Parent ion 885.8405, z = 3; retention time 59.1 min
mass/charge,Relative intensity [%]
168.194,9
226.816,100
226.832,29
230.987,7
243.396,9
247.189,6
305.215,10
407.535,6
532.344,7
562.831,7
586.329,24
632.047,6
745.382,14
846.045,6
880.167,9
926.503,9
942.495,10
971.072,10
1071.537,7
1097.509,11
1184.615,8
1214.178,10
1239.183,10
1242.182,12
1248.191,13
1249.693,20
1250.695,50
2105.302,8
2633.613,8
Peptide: [TMTpro]-QVQHELK[TMTpro]LENIEPVQSR
Confidence: 0.90
Mods: a TMTpro tag on the N-terminus and a TMTpro tag on K7; Elemental formula: C104[13C]14H197N29[15N]4O35; Calculated mass: 2654.5001 Da; Intensity explained: 22%; Residues the ladder does not order: Q1-V2, Q3-E5, L6-K7, N10-I11, P13-R17
Marked peaks:
y5	586.329
y8	942.495
intact tag	305.215
b11^2	971.072
precursor-17^3	880.167
b5	926.503
y10	1184.615
y9	1071.537
b2	532.344

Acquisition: For digestion, trypsin was used. MS used: Orbitrap Fusion Lumos.